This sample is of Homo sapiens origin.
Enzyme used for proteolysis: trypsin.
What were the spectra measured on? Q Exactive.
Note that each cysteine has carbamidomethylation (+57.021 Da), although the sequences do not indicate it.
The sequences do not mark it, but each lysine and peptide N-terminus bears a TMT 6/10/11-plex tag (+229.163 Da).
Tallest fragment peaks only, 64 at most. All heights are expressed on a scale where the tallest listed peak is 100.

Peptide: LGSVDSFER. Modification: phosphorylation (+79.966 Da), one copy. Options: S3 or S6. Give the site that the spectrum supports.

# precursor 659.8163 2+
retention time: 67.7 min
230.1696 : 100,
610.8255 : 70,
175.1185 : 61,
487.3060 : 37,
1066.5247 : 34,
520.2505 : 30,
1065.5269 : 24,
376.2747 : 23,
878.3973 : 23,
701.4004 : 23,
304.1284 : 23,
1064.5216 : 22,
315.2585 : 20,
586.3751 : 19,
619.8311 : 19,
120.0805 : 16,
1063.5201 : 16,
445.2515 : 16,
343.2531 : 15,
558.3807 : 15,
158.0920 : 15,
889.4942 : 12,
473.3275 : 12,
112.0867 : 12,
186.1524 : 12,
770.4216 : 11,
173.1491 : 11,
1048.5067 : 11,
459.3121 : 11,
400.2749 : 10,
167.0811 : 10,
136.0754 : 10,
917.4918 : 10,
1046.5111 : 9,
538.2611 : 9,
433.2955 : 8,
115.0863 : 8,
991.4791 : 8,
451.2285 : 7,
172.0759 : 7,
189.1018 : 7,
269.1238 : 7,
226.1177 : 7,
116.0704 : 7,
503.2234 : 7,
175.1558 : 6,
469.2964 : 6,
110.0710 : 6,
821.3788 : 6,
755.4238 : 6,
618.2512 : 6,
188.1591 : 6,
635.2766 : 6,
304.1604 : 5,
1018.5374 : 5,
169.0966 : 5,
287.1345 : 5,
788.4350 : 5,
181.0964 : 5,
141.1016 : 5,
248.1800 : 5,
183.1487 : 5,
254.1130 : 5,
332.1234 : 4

On the basis of b3 at 487.3060, b4 at 586.3751 and b5 at 701.4004, the site that fits is S6, not S3. The modification sits at S6, so the peptide is LGSVDS[Phospho]FER.

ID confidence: 99%
Matched peaks: {"112.0867": "imm. R-NH3", "120.0805": "imm. F", "158.0920": "y1-NH3", "175.1185": "y1", "230.1696": "whole tag", "287.1345": "y2-NH3", "304.1604": "y2", "315.2585": "a1", "343.2531": "b1", "400.2749": "b2", "451.2285": "y3", "459.3121": "a3", "469.2964": "b3-H2O", "487.3060": "b3", "520.2505": "y4-H3PO4", "558.3807": "a4", "586.3751": "b4", "610.8255": "precursor-H3PO4 2+", "635.2766": "y5-H3PO4", "701.4004": "b5", "770.4216": "b6-H3PO4", "821.3788": "y7-H3PO4", "878.3973": "y8-H3PO4", "917.4918": "b7-H3PO4"}